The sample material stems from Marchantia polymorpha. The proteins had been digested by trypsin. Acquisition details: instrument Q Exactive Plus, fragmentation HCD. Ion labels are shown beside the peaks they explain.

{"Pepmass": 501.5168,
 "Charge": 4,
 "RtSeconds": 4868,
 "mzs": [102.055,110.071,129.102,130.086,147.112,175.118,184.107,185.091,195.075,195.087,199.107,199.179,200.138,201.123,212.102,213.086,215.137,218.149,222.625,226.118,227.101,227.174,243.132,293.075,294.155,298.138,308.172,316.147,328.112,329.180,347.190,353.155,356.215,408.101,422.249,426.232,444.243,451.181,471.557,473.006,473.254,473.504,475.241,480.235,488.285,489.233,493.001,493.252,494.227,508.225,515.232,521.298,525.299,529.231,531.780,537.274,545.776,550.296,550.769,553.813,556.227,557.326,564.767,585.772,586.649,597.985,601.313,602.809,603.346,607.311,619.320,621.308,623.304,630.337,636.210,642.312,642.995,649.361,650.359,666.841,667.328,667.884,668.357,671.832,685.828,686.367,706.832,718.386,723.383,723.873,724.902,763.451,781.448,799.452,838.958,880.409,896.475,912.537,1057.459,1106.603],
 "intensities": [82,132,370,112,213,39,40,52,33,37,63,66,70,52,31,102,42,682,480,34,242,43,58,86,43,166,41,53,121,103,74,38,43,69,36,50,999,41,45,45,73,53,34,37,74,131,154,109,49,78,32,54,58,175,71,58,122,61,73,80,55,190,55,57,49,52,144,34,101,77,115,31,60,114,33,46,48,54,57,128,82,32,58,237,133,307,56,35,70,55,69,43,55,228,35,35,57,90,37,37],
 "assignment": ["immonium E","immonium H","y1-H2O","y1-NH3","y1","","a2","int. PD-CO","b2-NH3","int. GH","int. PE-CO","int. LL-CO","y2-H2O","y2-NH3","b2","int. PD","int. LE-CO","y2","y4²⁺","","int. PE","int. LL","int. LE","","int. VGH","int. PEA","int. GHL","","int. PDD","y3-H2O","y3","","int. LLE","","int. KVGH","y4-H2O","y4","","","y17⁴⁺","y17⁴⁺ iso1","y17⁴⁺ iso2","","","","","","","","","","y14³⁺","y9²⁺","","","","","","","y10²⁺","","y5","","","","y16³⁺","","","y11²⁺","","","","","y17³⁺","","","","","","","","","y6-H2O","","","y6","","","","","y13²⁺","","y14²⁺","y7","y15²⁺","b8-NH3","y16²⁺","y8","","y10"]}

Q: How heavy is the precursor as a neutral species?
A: That works out to 2002.038 Da: (m/z − 1.00728) × 4.

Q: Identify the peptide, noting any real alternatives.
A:
- NPDDLDKVGHLLELPEAK, 99%